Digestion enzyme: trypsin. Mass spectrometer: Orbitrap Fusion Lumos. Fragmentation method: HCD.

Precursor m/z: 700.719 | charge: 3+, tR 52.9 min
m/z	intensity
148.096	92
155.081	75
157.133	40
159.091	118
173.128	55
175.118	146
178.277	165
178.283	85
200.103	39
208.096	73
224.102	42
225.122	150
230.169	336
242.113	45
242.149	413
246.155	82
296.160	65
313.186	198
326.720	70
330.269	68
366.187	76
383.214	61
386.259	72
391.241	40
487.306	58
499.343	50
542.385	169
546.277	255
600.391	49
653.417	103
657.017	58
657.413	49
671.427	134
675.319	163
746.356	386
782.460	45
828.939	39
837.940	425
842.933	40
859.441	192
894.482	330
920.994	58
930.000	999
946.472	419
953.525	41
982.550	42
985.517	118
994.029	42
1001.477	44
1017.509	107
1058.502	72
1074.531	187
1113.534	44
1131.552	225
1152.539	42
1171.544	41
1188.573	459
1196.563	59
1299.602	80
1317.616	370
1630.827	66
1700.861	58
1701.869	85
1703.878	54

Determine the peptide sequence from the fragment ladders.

The precursor ion at m/z 700.719 carries charge 3+, so its neutral mass is 2099.135 Da.

y ions read from the C-terminal end; the starting point is water plus a proton (19.018):
y1 175.118: +156.100 = R
y2 246.155: +71.037 = A
y3 383.214: +137.059 = H
y4 546.277: +163.063 = Y
y5 675.319: +129.042 = E
y6 746.356: +71.037 = A
y7 859.441: +113.085 = L/I
y8 946.472: +87.031 = S
y9 1017.509: +71.037 = A
y10 1074.531: +57.022 = G
y11 1131.552: +57.021 = G
y12 1188.573: +57.021 = G
y13 1317.616: +129.043 = E
From the final y ion to the whole peptide (MH+): 782.53 = residues left unassigned

Take a proton (1.007) as the start and read the b series from the N-terminus:
b2 242.149: +241.142 = a gap (could be L/I + Q, in either order)
b3 313.186: +71.037 = A

The complement of y 1317.616 lies 470.35 from b 313.186: a gap (could be K(+229.16) + L/I, in either order)

These steps get as far as (241.142 Da)A(470.35 Da)EGGGASLAEYHAR, leaving the gaps open. L = Leu or Ile.

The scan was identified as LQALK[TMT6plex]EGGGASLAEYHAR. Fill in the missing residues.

241.142 = LQ (calculated 241.143)
470.35 = LK[TMT6plex] (calculated 470.342)
Its calculated mass is 2099.133 Da, and the precursor gives 2099.135.

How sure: 99%
Explained peaks: 175.118 y1, 200.103 internal QA, 225.122 b2-NH3, 230.169 whole tag, 242.149 b2, 246.155 y2, 296.160 b3-NH3, 313.186 b3, 366.187 y3-NH3, 383.214 y3, 487.306 internal K[TMT6plex]E, 542.385 internal ALK[TMT6plex], 546.277 y4, 600.391 internal LK[TMT6plex]E, 657.413 internal LK[TMT6plex]EG, 671.427 internal ALK[TMT6plex]E, 675.319 y5, 746.356 y6, 828.939 y14-H2O++, 837.940 y14++, 859.441 y7, 894.482 y15++, 920.994 y16-H2O++, 930.000 y16++, 946.472 y8, 985.517 y17-NH3++, 994.029 y17++, 1017.509 y9, 1074.531 y10, 1113.534 y11-H2O, 1131.552 y11, 1171.544 y12-NH3, 1188.573 y12, 1299.602 y13-H2O, 1317.616 y13